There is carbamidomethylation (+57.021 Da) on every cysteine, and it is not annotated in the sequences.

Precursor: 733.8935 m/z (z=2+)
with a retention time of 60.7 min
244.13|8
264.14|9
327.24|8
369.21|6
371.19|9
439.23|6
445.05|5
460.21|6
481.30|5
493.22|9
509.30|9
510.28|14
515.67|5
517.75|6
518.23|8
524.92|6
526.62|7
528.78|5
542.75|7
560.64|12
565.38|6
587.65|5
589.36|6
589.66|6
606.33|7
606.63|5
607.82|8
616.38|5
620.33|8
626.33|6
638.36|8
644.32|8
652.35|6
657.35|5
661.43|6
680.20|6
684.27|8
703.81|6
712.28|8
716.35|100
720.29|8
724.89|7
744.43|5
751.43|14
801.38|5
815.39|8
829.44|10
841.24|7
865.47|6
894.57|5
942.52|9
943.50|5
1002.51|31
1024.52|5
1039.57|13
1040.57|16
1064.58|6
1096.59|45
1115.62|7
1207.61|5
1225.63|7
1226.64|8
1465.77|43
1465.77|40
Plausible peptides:
1. AGIEGPLLPSEVER: 99%
Modifications: none
Calculated mass: 1465.7777 Da
Precursor mass error: -3.6 ppm
Bond coverage: 7 of 13
Residues whose order the peaks leave open: A1-I3, P9-E11, V12-R14
Ions assigned:
y6: 716.35
y10: 1096.59
y9+i: 1040.57
b8: 751.43
y9: 1039.57
y7: 829.44
y8: 942.52
b4: 371.19
b7: 638.36
y11+i: 1226.64
b7-H2O: 620.33
y11: 1225.63
p-H2O²⁺: 724.89
b11: 1064.58
y11-H2O: 1207.61

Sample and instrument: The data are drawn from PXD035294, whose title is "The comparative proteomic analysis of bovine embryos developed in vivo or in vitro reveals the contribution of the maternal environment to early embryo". The sample under study is from Bos taurus. The proteins underwent trypsin digestion. MS/MS acquired on timsTOF.